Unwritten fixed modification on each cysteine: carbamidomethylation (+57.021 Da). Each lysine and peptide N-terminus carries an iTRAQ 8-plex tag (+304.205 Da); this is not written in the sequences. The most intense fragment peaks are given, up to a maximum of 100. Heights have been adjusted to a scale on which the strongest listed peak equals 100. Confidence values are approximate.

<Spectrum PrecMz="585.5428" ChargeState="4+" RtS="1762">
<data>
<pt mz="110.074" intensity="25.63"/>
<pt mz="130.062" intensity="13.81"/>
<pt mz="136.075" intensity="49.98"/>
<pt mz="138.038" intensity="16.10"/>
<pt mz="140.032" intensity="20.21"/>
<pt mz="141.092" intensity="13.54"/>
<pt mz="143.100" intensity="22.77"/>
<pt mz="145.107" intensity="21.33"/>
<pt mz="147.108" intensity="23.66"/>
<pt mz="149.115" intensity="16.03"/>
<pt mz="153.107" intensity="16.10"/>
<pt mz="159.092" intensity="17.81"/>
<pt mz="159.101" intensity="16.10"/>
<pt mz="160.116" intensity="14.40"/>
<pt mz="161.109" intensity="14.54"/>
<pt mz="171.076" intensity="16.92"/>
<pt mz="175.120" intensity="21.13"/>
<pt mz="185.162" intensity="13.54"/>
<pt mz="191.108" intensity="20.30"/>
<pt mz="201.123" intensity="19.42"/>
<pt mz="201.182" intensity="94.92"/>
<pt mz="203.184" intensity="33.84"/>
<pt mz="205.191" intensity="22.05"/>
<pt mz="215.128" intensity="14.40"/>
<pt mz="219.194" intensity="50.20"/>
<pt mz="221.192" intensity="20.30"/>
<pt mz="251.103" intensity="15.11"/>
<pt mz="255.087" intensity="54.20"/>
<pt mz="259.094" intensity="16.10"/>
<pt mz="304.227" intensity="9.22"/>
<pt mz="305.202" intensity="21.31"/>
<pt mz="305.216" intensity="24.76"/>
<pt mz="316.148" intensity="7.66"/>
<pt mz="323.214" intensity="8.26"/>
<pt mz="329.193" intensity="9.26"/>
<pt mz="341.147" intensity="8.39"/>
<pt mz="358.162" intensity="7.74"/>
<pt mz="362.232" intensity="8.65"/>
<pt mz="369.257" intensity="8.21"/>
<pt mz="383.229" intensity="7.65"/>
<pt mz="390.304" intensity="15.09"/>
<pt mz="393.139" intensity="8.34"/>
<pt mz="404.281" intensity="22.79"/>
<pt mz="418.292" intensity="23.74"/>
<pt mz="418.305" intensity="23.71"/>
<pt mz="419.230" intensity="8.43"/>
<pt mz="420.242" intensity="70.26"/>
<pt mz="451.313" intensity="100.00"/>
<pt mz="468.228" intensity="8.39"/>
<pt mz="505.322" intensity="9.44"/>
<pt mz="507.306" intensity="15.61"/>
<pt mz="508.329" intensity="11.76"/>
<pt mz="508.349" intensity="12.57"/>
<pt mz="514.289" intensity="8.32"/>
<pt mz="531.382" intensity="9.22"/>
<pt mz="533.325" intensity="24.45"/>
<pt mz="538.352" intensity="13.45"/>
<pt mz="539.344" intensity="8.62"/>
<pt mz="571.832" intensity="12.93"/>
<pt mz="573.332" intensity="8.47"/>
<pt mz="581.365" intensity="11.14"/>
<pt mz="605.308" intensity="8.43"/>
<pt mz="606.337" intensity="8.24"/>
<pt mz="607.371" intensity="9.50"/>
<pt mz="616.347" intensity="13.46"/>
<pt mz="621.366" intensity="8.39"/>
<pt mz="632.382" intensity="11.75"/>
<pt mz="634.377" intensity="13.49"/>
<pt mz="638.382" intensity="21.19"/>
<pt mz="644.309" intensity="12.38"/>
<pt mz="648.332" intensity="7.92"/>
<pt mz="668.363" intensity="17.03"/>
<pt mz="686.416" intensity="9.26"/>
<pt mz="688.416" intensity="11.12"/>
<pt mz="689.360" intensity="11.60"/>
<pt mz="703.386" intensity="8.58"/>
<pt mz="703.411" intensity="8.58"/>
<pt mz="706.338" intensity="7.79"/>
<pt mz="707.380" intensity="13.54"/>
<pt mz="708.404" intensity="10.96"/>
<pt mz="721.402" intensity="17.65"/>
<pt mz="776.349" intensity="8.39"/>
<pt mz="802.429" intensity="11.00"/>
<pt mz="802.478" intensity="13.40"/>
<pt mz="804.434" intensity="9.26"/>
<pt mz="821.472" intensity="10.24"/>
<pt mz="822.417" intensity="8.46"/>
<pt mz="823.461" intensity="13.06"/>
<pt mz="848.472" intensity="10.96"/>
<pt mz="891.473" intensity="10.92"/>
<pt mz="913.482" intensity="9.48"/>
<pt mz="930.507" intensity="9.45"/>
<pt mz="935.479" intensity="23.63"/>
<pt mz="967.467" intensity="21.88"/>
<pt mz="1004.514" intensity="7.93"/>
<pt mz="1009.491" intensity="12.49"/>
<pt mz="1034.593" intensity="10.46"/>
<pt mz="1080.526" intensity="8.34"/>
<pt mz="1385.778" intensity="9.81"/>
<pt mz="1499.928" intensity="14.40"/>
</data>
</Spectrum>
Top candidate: DLTSMDLSYNNLCGK (90%)
Formula: C85[13C]14H163N25[15N]2O33S2 | Calculated monoisotopic mass: 2338.1758 Da | Precursor mass error: -14.4 ppm | Backbone bonds with an ion: 8 of 14 | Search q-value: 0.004 | Precursor neutral mass: 2338.142 Da | Order taken from the database: M5-D6, L7-L12
Peak identities: 136.075 (immonium Y), 316.148 (internal DLS), 420.242 (b1+), 451.313 (y1+), 505.322 (a2+), 508.349 (y2+), 533.325 (b2+), 634.377 (b3+), 668.363 (y3+), 703.386 (b4-H2O+), 721.402 (b4+), 967.467 (b6+)

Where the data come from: The biological source of the sample is Arachis hypogaea. Sample details: run type: fraction series; material: shell; extract: high-pH reversed-phase peptide fraction; itraq channels: mixed treatment conditions. The protein sample was treated with trypsin for digestion. Acquired on TripleTOF 5600.